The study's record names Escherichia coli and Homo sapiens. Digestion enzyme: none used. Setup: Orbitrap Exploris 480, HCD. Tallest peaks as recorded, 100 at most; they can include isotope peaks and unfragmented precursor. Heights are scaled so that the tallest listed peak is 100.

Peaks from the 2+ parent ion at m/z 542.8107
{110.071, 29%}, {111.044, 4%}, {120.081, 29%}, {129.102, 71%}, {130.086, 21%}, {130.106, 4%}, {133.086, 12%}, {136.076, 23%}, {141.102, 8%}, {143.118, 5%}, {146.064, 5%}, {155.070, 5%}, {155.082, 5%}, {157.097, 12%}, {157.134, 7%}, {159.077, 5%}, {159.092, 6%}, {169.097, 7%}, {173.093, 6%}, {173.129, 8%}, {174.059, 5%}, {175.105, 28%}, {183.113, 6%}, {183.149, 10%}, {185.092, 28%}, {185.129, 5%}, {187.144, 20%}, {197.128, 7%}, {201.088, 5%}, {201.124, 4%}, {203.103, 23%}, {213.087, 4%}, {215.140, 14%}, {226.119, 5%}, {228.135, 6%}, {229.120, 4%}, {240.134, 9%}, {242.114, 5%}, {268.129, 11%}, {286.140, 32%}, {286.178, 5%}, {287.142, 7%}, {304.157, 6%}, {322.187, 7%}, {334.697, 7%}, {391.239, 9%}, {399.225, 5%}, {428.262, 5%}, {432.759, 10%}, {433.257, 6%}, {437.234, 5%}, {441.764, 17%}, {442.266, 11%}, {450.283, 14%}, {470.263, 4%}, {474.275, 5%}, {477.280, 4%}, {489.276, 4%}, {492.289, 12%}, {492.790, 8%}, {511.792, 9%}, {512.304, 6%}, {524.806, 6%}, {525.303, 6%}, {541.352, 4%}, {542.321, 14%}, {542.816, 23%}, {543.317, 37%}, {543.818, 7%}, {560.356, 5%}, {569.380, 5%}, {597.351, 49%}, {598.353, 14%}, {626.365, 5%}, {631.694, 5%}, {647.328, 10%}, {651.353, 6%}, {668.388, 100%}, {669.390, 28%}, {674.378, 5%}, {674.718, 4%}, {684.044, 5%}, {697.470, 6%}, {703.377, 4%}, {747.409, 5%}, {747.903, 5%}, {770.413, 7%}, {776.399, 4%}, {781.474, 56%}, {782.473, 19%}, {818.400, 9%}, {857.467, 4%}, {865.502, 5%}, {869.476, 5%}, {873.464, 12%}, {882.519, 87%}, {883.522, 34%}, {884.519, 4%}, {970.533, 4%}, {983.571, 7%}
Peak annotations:
ion	m/z
y(2)	322.187
y(3)	450.283
y(4)	597.351
y(5)	668.388
y(5)++	334.697
y(6)	781.474
y(6)++	391.239
y(7)	882.519
y(7)++	441.764
y(8)	983.571
y(8)++	492.289
b(2)	203.103
y(7)-H2O++	432.759
b(2)-H2O	185.092
b(3)-H2O	286.140
b(4)-H2O	399.225
b(5)-H2O	470.263
a(2)	175.105
internal LA-CO	157.134
internal LA	185.129
internal TL-CO	187.144
internal TL-H2O	197.128
internal TL	215.140
internal TLA	286.178
imm. F	120.081
b(3)-H2O isotope	287.142
y(7)-H2O++ isotope	433.257
y(7)++ isotope	442.266
y(8)++ isotope	492.790
y(4) isotope	598.353
y(5) isotope	669.390
y(6) isotope	782.473
y(7) isotope	883.522
y(7) 2nd isotope	884.519
Matches:
1. TTTLAFKFR - 99%
PTMs: none; Formula: C51H81N13O13; Precursor mass error: -0.8 ppm; Share of listed intensity explained: 55%; Taxon: Homo sapiens; Measured neutral mass: 1083.607 Da; Order taken from the database: F8-R9